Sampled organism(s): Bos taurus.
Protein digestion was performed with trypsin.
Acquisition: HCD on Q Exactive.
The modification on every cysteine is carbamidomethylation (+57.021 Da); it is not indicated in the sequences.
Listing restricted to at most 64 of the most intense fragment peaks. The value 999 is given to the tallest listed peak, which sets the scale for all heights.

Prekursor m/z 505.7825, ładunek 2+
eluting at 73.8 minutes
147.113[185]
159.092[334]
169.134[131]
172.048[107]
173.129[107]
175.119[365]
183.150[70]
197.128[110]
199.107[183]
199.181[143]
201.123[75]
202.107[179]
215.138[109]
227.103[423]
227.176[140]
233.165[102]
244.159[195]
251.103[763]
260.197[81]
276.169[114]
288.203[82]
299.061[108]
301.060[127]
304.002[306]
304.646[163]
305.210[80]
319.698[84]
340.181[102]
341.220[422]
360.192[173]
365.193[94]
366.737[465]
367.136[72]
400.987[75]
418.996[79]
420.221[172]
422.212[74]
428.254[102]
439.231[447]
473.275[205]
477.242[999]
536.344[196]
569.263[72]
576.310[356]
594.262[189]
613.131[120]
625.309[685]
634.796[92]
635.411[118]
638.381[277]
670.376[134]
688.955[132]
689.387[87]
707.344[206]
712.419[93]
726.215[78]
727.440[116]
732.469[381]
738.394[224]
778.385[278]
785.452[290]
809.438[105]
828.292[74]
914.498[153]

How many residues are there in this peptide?
The peptide has 8 residues.

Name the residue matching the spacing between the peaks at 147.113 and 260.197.
The spacing comes out at 113.084. That corresponds to leucine or isoleucine (L/I), residue mass 113.084.

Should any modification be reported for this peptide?
Negative.

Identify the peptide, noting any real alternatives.
DYPVYLLK (near certain, 98%)

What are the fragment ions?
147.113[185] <y1>
159.092[334] <?>
169.134[131] <?>
172.048[107] <?>
173.129[107] <?>
175.119[365] <?>
183.150[70] <?>
197.128[110] <?>
199.107[183] <?>
199.181[143] <?>
201.123[75] <?>
202.107[179] <?>
215.138[109] <?>
227.103[423] <?>
227.176[140] <?>
233.165[102] <?>
244.159[195] <?>
251.103[763] <a2>
260.197[81] <y2>
276.169[114] <?>
288.203[82] <?>
299.061[108] <?>
301.060[127] <?>
304.002[306] <?>
304.646[163] <?>
305.210[80] <?>
319.698[84] <?>
340.181[102] <?>
341.220[422] <?>
360.192[173] <?>
365.193[94] <?>
366.737[465] <y6^2+>
367.136[72] <?>
400.987[75] <?>
418.996[79] <?>
420.221[172] <?>
422.212[74] <?>
428.254[102] <?>
439.231[447] <?>
473.275[205] <?>
477.242[999] <?>
536.344[196] <y4>
569.263[72] <?>
576.310[356] <?>
594.262[189] <?>
613.131[120] <?>
625.309[685] <?>
634.796[92] <?>
635.411[118] <y5>
638.381[277] <?>
670.376[134] <?>
688.955[132] <?>
689.387[87] <?>
707.344[206] <?>
712.419[93] <?>
726.215[78] <?>
727.440[116] <?>
732.469[381] <y6>
738.394[224] <?>
778.385[278] <?>
785.452[290] <?>
809.438[105] <?>
828.292[74] <?>
914.498[153] <?>
Apparently also in the isolation window: NLHGDGIALWYTR/3 at m/z 505.93, with 175.12: y1; 276.17: y2; 365.19: b3; 422.21: b4; 439.23: y3; 594.26: b6; 625.31: y4; 707.34: b7; 738.39: y5; 778.39: b8